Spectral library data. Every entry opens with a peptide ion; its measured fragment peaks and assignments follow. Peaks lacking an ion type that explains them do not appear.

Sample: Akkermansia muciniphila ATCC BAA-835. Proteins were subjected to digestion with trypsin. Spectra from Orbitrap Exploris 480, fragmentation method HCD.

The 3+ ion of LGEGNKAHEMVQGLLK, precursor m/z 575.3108
101.071|7 imm Q;
102.055|6 imm E;
129.102|35 y1-H2O;
130.086|8 y1-NH3;
143.117|12 a2;
147.112|16 y1;
171.112|18 b2;
187.072|6 int. GE;
260.197|13 y2;
430.303|11 y4;
468.729|9 b9++;
527.788|7 y9++;
534.251|6 b10++;
537.617|20 y15+++;
558.362|9 y5;
569.638|11 prec-NH3+++;
657.430|10 y6;
676.325|21 b13++;
712.887|36 y13++;
732.864|10 b14++;
768.410|9 y14-H2O++;
768.902|9 y14-NH3++;
777.413|22 y14++;
788.479|19 y7;
796.913|7 y15-H2O++;
797.408|12 y15-NH3++;
805.920|100 y15++;
917.517|18 y8;
1054.569|20 y9;
1125.615|9 y10
Match confidence: 0.99

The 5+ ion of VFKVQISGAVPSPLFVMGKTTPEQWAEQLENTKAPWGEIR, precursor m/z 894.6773
120.081|21 imm F;
157.097|11 int. PS-CO;
159.092|17 imm W;
183.149|19 int. PL-CO;
185.092|17 int. PS;
211.144|15 int. PL;
219.150|13 a2;
288.204|11 y2;
358.214|13 b3-NH3;
395.231|13 int. PSPL;
457.282|11 b4-NH3;
465.775|26 b9++;
542.300|15 int. PSPLF;
602.370|10 b5;
641.369|18 int. PSPLFV;
715.454|12 b6;
757.399|52 y6;
771.405|15 y13++;
828.439|32 y7;
835.925|15 y14++;
836.431|18 y14++ isotope;
845.447|14 y38^5;
859.490|13 b8;
871.450|26 y15++;
890.464|17 y23+++;
930.544|78 b9;
934.131|18 y24+++;
934.466|34 y24+++ isotope;
956.533|12 y8;
964.486|20 y16++;
967.163|17 y25+++;
967.489|34 y25+++ isotope;
1016.181|26 y26+++;
1016.514|54 y26+++ isotope;
1029.612|61 b10;
1086.227|41 y28+++;
1115.237|11 y29+++;
1147.584|100 y30+++;
1171.618|10 y10;
1242.606|18 y21++;
1400.711|12 y24++
Match confidence: 0.99

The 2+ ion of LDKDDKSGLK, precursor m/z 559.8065
129.102|100 y1-H2O;
130.086|9 y1-NH3;
147.113|19 y1;
201.123|8 a2;
229.118|6 b2;
244.130|5 int. DK;
285.135|22 b5-H2O++;
404.248|6 y4;
436.742|6 y8-H2O++;
437.236|12 y8-NH3++;
445.751|70 y8++;
472.239|5 b4;
494.256|6 y9-H2O++;
503.265|53 y9++;
532.342|8 y5;
550.801|21 prec-H2O++;
587.261|7 b5;
647.371|15 y6;
744.394|7 y7-H2O;
762.399|48 y7;
859.419|6 b8;
890.494|22 y8;
972.494|12 b9;
1005.518|16 y9
Match confidence: 0.99